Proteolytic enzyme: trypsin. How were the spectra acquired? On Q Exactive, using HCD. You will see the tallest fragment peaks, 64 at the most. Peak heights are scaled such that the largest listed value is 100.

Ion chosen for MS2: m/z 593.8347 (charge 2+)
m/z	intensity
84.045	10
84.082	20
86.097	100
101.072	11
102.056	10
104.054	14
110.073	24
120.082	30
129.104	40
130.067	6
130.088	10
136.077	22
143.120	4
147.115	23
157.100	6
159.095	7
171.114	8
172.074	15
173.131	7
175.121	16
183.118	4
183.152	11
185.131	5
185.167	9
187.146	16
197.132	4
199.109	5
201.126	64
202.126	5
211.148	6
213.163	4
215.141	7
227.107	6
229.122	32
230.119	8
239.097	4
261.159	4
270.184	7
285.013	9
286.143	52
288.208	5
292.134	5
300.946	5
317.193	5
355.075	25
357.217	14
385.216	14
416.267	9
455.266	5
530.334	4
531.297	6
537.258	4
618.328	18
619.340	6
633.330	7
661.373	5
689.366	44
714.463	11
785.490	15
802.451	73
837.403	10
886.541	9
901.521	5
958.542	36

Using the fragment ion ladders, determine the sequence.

The precursor ion (m/z 593.8347, charge 2+) has a neutral mass of 1185.655 Da.

We read the y series from the C-terminus, starting from water plus a proton (19.018):
y1 175.121: +156.103 = R
y3 416.267: +241.146 = a gap consistent with L/I + Q
y4 531.297: +115.030 = D
y5 618.328: +87.031 = S
y6 689.366: +71.038 = A
y7 802.451: +113.085 = L/I
y8 901.521: +99.070 = V
y9 958.542: +57.021 = G
MH+ minus the last y ion: 228.12 = a gap consistent with D + L/I, or E + V

From a start of one proton (1.007), the b ions read from the N-terminal end:
b2 229.122: +228.115 = a gap consistent with D + L/I, or E + V
b3 286.143: +57.021 = G
b4 385.216: +99.073 = V

Reading, N- to C-terminus: [228.115 Da]GVLASD[241.146 Da]R (unresolved stretches are given as masses). L stands for leucine or isoleucine, which have the same mass.

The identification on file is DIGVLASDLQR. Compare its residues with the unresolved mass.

228.115: DI, 228.111 by calculation
241.146: LQ, 241.143 by calculation
Peptide mass: 1185.635 Da (calculated).

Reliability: 99%
Fragment assignments: 84.045: imm(Q-17), 86.097: imm(L/I), 101.072: imm(Q), 129.104: internal-GV-28, 143.120: internal-IG-28, 157.100: internal-GV, 171.114: internal-IG, 175.121: y1, 185.131: internal-LA, 185.167: internal-VL-28, 201.126: a2, 213.163: internal-VL, 229.122: b2, 270.184: internal-IGV, 286.143: b3, 357.217: a4, 385.216: b4, 416.267: y3, 531.297: y4, 618.328: y5, 689.366: y6, 802.451: y7, 901.521: y8, 958.542: y9